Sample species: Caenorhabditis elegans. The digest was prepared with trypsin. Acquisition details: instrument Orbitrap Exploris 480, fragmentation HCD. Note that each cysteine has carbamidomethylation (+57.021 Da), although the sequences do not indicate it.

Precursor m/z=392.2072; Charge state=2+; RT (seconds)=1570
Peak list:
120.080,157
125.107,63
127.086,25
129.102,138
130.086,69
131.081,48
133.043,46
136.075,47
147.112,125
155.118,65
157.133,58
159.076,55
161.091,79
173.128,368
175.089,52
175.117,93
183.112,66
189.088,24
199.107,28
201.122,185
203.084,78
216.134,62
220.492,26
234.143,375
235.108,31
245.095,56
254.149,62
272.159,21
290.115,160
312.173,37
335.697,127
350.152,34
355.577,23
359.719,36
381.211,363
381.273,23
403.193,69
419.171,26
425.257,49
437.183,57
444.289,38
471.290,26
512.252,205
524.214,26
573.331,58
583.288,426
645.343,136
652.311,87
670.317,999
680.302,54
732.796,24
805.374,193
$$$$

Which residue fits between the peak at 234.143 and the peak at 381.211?
The separation is 147.068, consistent with phenylalanine (F) at residue mass 147.068.

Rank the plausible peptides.
LSAMFSK (confidence 99%)

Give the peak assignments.
y1 147.11
y2 234.14
y3 381.21
y4 512.25
y5 583.29
y6 670.32
b2 201.12
b3 272.16
y1-H2O 129.10
y1-NH3 130.09
y2-H2O 216.13
y6-H2O 652.31
b2-H2O 183.11
b3-H2O 254.15
a2 173.13
int. SA-CO 131.08
int. SA 159.08
int. AM-CO 175.09
int. AM 203.08
int. FS 235.11
int. SAM 290.12
int. AMF 350.15
int. SAMF 437.18
immonium F 120.08

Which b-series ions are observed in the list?
b2 and b3.

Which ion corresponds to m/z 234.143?
Peak m/z 234.143 -> y2: the last 2 residues (SK), charge 1+.